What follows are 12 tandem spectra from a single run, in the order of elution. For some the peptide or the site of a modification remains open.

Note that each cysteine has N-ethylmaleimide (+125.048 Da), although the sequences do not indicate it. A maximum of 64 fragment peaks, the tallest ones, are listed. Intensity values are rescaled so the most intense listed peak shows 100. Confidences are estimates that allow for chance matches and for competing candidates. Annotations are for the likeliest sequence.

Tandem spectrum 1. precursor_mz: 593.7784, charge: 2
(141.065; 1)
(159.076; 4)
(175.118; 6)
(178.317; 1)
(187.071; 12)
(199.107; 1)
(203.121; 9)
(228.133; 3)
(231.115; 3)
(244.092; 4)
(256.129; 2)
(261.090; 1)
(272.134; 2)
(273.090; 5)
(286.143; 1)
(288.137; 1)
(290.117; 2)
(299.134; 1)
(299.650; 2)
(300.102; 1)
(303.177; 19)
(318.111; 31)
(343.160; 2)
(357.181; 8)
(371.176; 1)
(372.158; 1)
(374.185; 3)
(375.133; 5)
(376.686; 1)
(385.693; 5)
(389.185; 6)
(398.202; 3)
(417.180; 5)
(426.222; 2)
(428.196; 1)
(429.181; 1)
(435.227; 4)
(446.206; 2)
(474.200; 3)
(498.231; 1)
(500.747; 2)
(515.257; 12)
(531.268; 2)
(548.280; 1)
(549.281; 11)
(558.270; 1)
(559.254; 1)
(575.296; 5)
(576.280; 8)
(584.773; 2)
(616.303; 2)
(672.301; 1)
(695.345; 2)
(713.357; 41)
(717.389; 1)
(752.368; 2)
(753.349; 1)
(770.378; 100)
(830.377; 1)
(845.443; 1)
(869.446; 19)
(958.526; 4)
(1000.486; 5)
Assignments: {"y1": 175.118, "y2": 303.177, "y4": 515.257, "y5": 616.303, "y6": 713.357, "y6++": 357.181, "y7": 770.378, "y7++": 385.693, "y8": 869.446, "y8++": 435.227, "y9": 1000.486, "y9++": 500.747, "b2": 187.071, "b3": 318.111, "b4": 417.180, "b5": 474.200, "b7": 672.301, "y4-NH3": 498.231, "y5-H2O++": 299.650, "y6-H2O": 695.345, "y7-H2O": 752.368, "y7-NH3": 753.349, "y7-H2O++": 376.686, "y8-H2O++": 426.222, "b3-H2O": 300.102, "a2": 159.076, "a3": 290.117, "a4": 389.185, "a5": 446.206, "p-H2O++": 584.773, "internal PT": 199.107, "internal MV-CO": 203.121, "internal MV": 231.115, "internal DQ": 244.092, "internal GPT": 256.129, "internal EM": 261.090, "internal MVG": 288.137}
Peptide call: GEMVGPTPDQR
Confidence: firm
Mass error: -2.2 ppm
Share of listed intensity explained: 82%

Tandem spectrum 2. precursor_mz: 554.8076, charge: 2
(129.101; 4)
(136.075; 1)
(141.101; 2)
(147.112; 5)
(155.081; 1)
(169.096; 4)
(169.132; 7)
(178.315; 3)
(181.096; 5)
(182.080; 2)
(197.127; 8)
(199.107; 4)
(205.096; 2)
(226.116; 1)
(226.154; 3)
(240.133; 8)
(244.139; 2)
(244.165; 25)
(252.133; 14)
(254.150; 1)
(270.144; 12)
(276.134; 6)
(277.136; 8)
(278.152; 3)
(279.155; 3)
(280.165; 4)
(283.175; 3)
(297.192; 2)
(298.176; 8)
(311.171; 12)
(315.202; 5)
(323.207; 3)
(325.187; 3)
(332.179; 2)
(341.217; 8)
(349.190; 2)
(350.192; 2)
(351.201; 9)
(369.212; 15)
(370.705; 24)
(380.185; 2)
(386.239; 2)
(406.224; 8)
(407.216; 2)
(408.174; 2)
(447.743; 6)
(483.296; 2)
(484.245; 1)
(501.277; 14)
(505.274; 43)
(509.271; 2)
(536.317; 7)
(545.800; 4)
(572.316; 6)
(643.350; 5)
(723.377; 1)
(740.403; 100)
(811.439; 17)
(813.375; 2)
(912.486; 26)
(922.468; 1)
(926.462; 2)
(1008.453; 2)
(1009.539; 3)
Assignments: {"y5": 501.277, "y6": 572.316, "y7": 643.350, "y8": 740.403, "y8++": 370.705, "y9": 811.439, "y9++": 406.224, "y10": 912.486, "y11": 1009.539, "y11++": 505.274, "b2": 197.127, "b3": 298.176, "b4": 369.212, "y5-NH3": 484.245, "y8-NH3": 723.377, "y10-H2O++": 447.743, "b3-H2O": 280.165, "b4-H2O": 351.201, "a2": 169.132, "a4": 341.217, "p-H2O++": 545.800, "internal AP-CO": 141.101, "internal AP": 169.096, "internal PT-H2O": 181.096, "internal PT": 199.107, "internal APA": 240.133, "internal PTA-H2O": 252.133, "internal PTA": 270.144, "internal APAA": 311.171, "internal PTAPAA": 509.271}
Peptide call: VPTAPAAPATGR
Confidence: firm
Mass error: -2.7 ppm
Share of listed intensity explained: 76%

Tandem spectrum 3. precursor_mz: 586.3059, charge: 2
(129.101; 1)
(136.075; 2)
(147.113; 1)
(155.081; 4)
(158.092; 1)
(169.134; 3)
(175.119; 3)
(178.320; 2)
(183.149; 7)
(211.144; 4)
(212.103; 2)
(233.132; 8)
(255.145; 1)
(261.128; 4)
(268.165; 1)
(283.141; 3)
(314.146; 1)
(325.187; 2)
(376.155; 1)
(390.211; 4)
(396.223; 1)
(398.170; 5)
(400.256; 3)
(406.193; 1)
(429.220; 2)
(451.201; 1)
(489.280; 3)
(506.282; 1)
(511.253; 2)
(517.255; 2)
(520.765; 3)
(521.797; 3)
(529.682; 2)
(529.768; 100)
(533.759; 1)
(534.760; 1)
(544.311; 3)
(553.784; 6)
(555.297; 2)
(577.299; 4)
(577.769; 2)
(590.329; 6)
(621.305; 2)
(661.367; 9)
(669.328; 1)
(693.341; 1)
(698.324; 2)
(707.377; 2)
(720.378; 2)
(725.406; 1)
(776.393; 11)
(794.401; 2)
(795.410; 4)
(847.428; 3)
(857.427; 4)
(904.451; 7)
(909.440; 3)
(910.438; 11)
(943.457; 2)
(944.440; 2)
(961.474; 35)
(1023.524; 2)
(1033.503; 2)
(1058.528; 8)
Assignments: {"y1": 175.119, "y4": 390.211, "y5": 489.280, "y6": 590.329, "y7": 661.367, "y8": 776.393, "y9": 847.428, "y10": 904.451, "y11": 961.474, "y12": 1058.528, "y12++": 529.768, "b2": 211.144, "b3": 268.165, "b4": 325.187, "b5": 396.223, "b6": 511.253, "y1-NH3": 158.092, "y11-H2O": 943.457, "y11-NH3": 944.440, "y12-H2O++": 520.765, "a2": 183.149, "p-H2O++": 577.299, "internal PG": 155.081, "internal PGG": 212.103, "internal PGGA": 283.141, "internal PGGAD": 398.170}
Peptide call: LPGGADATVGGTR
Confidence: firm
Mass error: -1.8 ppm
Share of listed intensity explained: 72%
Looks chimeric with: M[Oxidation]LDSYGSPGVK (2+), giving y1 147.113, b2 261.128, b3 376.155, y4 400.256, y6 544.311, y7 707.377, y9 909.440

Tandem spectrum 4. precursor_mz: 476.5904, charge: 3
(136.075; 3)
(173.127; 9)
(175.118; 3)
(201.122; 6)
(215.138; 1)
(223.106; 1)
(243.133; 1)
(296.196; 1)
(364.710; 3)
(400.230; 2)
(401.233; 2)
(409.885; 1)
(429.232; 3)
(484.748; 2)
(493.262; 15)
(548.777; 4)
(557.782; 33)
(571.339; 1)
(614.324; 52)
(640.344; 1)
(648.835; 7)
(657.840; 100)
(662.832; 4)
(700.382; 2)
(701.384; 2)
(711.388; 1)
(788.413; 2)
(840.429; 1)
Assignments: {"y1": 175.118, "y7++": 364.710, "y8++": 429.232, "y9++": 493.262, "y10++": 557.782, "y11++": 614.324, "y11+++": 409.885, "y12++": 657.840, "b2": 201.122, "y7-NH3": 711.388, "y8-NH3": 840.429, "y9-NH3++": 484.748, "y10-H2O++": 548.777, "y12-H2O++": 648.835, "b3-H2O": 296.196, "a2": 173.127, "internal IE-CO": 215.138, "internal IE": 243.133}
Peptide call: ISIEQEAARPASR
Confidence: firm
Mass error: -2.4 ppm
Share of listed intensity explained: 92%

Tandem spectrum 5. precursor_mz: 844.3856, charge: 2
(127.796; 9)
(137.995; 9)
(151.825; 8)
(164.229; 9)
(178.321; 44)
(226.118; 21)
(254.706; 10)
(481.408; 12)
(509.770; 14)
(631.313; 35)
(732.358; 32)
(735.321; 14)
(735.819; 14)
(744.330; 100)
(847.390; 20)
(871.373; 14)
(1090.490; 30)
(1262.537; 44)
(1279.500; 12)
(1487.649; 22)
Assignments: {"y6": 631.313, "y7": 732.358, "y8": 847.390, "y10": 1090.490, "y12": 1262.537, "y14": 1487.649, "y14++": 744.330, "y14-H2O++": 735.321, "y14-NH3++": 735.819, "internal PQ": 226.118}
Peptide call: VTPQGDGWDTPANSSR
Confidence: good
Mass error: -1.9 ppm
Share of listed intensity explained: 70%

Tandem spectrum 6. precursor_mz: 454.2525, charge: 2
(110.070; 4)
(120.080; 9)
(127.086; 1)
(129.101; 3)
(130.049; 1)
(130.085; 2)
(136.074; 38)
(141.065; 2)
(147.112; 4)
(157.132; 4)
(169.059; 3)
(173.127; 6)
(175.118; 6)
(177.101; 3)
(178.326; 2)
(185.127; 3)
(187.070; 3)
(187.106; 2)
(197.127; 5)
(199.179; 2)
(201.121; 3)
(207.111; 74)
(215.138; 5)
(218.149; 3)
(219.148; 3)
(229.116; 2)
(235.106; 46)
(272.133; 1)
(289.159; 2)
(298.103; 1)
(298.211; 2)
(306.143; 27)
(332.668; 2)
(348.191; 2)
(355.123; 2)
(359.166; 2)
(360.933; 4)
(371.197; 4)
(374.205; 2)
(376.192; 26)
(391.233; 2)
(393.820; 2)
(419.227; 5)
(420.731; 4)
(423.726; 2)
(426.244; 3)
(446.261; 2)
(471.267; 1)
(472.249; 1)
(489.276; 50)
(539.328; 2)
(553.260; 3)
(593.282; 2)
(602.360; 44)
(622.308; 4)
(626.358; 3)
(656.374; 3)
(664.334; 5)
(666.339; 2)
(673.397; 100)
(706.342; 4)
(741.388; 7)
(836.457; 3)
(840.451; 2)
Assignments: {"y1": 175.118, "y2": 289.159, "y3": 376.192, "y4": 489.276, "y5": 602.360, "y6": 673.397, "y7": 836.457, "b2": 235.106, "b3": 306.143, "b4": 419.227, "y2-NH3": 272.133, "y3-NH3": 359.166, "y4-H2O": 471.267, "y4-NH3": 472.249, "y6-NH3": 656.374, "a2": 207.111, "a4": 391.233, "internal AL-CO": 157.132, "internal LS-CO": 173.127, "internal AL": 185.127, "internal LS": 201.121, "internal ALL": 298.211, "internal YAL": 348.191, "imm. Y": 136.074}
Peptide call: AYALLSNR
Confidence: firm
Mass error: -2.1 ppm
Share of listed intensity explained: 79%
Looks chimeric with: EGEGFVDSIHAAK (3+), giving y1 147.112, b2 187.070, y2 218.149, y4 426.244, y5 539.328, y6 626.358, y7 741.388, y8 840.451

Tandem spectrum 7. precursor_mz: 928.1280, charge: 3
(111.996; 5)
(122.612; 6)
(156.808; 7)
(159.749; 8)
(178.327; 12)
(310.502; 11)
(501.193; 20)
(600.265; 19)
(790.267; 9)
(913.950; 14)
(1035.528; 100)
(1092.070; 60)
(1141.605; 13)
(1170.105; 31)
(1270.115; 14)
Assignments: {"y20++": 1035.528, "y21++": 1092.070, "y22++": 1141.605, "y23++": 1170.105, "b5": 501.193, "b6": 600.265, "b25++": 1270.115}
Peptide call: [Acetyl]-ADSQGVLPESGSAEAPPAPPRNPRDPK
Confidence: tentative

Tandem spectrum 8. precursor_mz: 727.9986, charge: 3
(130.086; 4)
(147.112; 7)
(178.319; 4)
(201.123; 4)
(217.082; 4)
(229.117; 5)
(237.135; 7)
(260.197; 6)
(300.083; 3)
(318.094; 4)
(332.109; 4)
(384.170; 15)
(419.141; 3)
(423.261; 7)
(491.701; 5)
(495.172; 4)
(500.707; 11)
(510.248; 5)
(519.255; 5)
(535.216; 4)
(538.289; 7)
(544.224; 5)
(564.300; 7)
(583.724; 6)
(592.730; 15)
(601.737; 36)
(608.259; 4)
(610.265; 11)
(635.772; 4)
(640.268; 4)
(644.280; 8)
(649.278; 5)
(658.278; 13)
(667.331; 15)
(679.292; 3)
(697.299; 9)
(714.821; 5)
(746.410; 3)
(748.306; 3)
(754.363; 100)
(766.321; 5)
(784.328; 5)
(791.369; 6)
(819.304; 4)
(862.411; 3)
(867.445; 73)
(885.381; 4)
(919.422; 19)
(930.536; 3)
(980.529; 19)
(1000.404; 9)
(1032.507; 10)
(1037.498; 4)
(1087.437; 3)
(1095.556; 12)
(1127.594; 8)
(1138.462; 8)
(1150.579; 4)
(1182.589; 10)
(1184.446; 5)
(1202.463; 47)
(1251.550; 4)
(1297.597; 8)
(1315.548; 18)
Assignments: {"y1": 147.112, "y2": 260.197, "y3": 423.261, "y4": 538.289, "y5": 667.331, "y6": 754.363, "y7": 867.445, "y8": 980.529, "y9": 1095.556, "y10": 1182.589, "b2": 237.135, "b3": 384.170, "b5": 610.265, "b6": 697.299, "b7": 784.328, "b8": 885.381, "b9": 1000.404, "b9++": 500.707, "b10": 1087.437, "b10++": 544.224, "b11": 1202.463, "b11++": 601.737, "b12": 1315.548, "b12++": 658.278, "b13++": 714.821, "y1-NH3": 130.086, "b6-H2O": 679.292, "b7-H2O": 766.321, "b9-H2O++": 491.701, "b10-H2O++": 535.216, "b11-CH4SO": 1138.462, "b11-H2O": 1184.446, "b11-H2O++": 592.730, "b12-CH4SO": 1251.550, "b12-H2O++": 649.278, "internal LS": 201.123, "internal ES": 217.082, "internal DL": 229.117, "internal DSD-H2O": 300.083, "internal DSD": 318.094, "internal SED": 332.109, "internal TDSD": 419.141, "internal SEDY": 495.172}
Peptide call: VHM[Oxidation]PESSTDSDLLSEDYLK
Confidence: firm
Mass error: -2.0 ppm
Share of listed intensity explained: 82%

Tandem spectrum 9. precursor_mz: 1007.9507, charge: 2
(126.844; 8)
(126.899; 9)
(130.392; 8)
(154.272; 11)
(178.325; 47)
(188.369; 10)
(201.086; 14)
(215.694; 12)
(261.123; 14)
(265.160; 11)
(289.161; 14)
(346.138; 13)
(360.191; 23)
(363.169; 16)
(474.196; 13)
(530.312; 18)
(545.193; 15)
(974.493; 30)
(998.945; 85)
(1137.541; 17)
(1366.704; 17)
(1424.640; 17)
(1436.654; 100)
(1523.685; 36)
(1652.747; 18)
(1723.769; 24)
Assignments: {"y2": 289.161, "y5": 530.312, "y9": 974.493, "y10": 1137.541, "y13": 1436.654, "y14": 1523.685, "y15": 1652.747, "y16": 1723.769, "b3": 363.169, "b3-NH3": 346.138, "b4-H2O": 474.196, "p-H2O++": 998.945, "internal AE": 201.086}
Peptide call: QYAESPDSYSDELGALNR
Confidence: good
Mass error: -2.3 ppm
Share of listed intensity explained: 66%

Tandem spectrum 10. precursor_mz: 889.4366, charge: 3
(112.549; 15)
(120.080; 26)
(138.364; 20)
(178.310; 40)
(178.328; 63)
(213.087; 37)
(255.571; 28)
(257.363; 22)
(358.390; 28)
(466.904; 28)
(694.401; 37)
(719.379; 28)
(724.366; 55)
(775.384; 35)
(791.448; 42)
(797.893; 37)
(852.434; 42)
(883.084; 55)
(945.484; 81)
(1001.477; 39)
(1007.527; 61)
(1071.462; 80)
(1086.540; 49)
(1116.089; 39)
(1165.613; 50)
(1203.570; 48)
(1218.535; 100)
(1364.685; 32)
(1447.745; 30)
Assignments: {"y6": 719.379, "y18++": 1001.477, "y20++": 1086.540, "b22++": 1203.570, "imm. F": 120.080}
Peptide call: IFAYAVTNDWSGGHVSNKPDFVNK
Confidence: tentative
Looks chimeric with: NVENRDDLDFPDEVDTPLHTPAR (3+), giving y6 694.401, y7 791.448, y9 1007.527, b10 1218.535

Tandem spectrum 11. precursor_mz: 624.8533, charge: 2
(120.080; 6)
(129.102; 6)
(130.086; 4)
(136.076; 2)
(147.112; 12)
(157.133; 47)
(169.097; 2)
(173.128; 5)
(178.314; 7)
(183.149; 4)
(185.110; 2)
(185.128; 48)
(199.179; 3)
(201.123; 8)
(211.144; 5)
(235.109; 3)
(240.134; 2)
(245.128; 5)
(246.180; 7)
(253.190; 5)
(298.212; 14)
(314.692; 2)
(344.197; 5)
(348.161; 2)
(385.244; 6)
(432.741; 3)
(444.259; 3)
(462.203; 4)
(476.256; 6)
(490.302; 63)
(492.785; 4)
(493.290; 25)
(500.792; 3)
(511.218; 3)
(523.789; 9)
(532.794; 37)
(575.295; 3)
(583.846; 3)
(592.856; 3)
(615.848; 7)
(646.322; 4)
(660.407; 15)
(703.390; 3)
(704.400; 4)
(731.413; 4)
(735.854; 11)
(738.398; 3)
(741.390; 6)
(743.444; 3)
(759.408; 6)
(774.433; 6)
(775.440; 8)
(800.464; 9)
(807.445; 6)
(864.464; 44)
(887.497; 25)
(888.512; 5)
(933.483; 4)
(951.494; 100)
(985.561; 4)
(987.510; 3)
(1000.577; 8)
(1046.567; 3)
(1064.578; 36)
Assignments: {"y1": 147.112, "y2": 246.180, "y4": 490.302, "y6": 660.407, "y7": 807.445, "y8": 864.464, "y9": 951.494, "y9++": 476.256, "y10": 1064.578, "y10++": 532.794, "b2": 185.128, "b3": 298.212, "b4": 385.244, "b7": 646.322, "b8": 759.408, "y1-H2O": 129.102, "y1-NH3": 130.086, "y7-CH4SO": 743.444, "y8-CH4SO": 800.464, "y9-CH4SO": 887.497, "y9-H2O": 933.483, "y10-CH4SO": 1000.577, "y10-H2O": 1046.567, "y10-CH4SO++": 500.792, "y10-H2O++": 523.789, "b8-H2O": 741.390, "a2": 157.133, "a8": 731.413, "p-CH4SO++": 592.856, "p-H2O++": 615.848, "internal LS-CO": 173.128, "internal LP-CO": 183.149, "internal LS": 201.123, "internal LP": 211.144, "internal PF": 245.128, "internal PFV": 344.197, "imm. F": 120.080}
Peptide call: ALLSGM[Oxidation]GLPFVK
Confidence: firm
Mass error: -2.2 ppm
Share of listed intensity explained: 82%

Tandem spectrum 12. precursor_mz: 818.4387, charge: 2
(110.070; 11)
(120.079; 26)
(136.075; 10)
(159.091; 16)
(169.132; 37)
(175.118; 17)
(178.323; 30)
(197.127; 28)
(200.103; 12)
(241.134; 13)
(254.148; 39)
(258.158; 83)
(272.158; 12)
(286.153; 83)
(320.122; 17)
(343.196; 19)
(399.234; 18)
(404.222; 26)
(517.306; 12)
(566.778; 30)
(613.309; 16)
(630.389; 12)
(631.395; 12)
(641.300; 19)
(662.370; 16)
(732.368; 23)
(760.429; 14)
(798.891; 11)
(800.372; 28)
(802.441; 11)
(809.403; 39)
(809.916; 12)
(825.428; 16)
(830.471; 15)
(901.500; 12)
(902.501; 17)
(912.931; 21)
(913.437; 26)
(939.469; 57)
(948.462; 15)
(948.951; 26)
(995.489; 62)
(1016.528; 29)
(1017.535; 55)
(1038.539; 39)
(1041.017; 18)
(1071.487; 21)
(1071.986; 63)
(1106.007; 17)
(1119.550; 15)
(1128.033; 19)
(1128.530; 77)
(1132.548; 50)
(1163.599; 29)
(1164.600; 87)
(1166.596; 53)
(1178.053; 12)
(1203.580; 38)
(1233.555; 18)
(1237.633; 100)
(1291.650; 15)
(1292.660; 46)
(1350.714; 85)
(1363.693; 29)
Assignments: {"y6": 662.370, "y7": 825.428, "y8": 939.469, "y9": 1038.539, "y10": 1166.596, "y11": 1237.633, "y12": 1350.714, "b2": 286.153, "b3": 399.234, "a2": 258.158, "p-NH3++": 809.916, "imm. Y": 136.075, "imm. W": 159.091}
Peptide call: WVIAQVNYSSILDK
Confidence: firm
Mass error: -2.4 ppm
Share of listed intensity explained: 30%
Looks chimeric with: ATVAQFDAAELITQR (2+), giving y1 175.118, b3 272.158, b4 343.196, y3 404.222, y4 517.306, y5 630.389, y7 830.471, y8 901.500, y9 1016.528, y10 1163.599, y11 1291.650

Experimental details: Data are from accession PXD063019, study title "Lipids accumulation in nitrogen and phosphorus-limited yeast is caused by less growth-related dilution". Species in the dataset: Yarrowia lipolytica and Rhodotorula toruloides. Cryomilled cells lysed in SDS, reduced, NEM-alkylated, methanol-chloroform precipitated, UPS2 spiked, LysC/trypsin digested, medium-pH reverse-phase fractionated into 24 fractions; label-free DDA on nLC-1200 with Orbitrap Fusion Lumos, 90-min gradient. Conditions of this sample: strain: IFO0880; material: cells; method: label-free data-dependent acquisition, Orbitrap Fusion Lumos. Proteolytic enzyme: trypsin. MS2 fragmentation method: HCD.